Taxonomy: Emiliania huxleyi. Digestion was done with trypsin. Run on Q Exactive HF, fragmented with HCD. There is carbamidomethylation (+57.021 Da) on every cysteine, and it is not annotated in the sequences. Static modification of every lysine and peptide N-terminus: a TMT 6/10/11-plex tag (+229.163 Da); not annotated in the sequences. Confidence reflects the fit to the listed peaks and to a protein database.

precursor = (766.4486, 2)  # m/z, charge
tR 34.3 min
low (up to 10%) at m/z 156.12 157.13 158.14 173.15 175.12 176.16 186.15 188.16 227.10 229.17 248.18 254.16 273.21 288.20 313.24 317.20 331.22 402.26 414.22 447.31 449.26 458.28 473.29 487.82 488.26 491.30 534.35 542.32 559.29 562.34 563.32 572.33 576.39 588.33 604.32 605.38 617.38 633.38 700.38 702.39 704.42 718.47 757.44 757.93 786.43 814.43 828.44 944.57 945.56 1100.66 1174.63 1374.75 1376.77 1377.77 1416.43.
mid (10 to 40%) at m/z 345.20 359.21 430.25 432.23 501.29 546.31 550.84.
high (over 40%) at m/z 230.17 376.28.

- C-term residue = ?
  Lysine [K].

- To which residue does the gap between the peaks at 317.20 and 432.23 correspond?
  Taking the difference yields 115.03, in agreement with aspartate (D), residue mass 115.03.

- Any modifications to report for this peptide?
  No, none.

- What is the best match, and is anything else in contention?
  SDRPELASAK [very strong, 99%]

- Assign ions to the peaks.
    376.28 y1
  447.31 y2
  534.35 y3
  605.38 y4
  718.47 y5
  944.57 y7
  1100.66 y8
  550.84 y8^2
  317.20 b1
  432.23 b2
  588.33 b3
  814.43 b5
  542.32 y8-NH3^2
  414.22 b2-H2O
  786.43 a5
  757.44 prec-H2O^2
  757.93 prec-NH3^2
  230.17 whole tag
Another precursor seems to contribute: EAAAQQAAADK, charge 2, m/z 766.43; its peaks: b2 430.25, y2 491.30, b3 501.29, y3 562.34, b4 572.33, y4 633.38, b5 700.38, y5 704.42, b6 828.44